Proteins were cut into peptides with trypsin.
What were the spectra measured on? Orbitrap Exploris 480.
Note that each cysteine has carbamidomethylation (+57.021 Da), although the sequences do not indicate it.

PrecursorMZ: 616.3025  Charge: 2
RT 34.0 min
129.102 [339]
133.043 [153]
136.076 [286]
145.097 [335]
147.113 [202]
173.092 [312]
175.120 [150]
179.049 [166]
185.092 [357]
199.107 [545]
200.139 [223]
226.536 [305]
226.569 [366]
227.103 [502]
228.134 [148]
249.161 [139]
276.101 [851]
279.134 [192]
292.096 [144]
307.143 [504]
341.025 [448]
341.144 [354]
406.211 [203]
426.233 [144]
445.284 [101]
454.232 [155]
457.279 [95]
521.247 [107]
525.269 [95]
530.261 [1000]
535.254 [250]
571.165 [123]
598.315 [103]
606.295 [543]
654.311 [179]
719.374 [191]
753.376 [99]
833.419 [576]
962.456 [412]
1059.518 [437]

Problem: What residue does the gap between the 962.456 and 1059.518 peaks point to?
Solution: For a gap of 97.062, the match is proline (P), with residue mass 97.053.

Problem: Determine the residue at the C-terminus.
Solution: Lysine [K].

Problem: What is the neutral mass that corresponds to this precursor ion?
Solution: 1230.590 Da, where the mass equals 2 times (m/z − 1.00728).

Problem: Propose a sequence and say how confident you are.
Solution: ATPENIAEVCK (99%)

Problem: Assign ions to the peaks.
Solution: 129.102: y(1)-H2O, 133.043: imm C(cam), 145.097: a(2), 147.113: y(1), 173.092: b(2), 199.107: int. TP, 200.139: int. NI-CO, 227.103: int. PE, 228.134: int. NI, 307.143: y(2), 341.144: int. PEN, 406.211: y(3), 454.232: int. PENI, 525.269: int. PENIA, 530.261: y(9)^2+, 535.254: y(4), 606.295: y(5), 654.311: int. PENIAE, 719.374: y(6), 833.419: y(7), 962.456: y(8), 1059.518: y(9)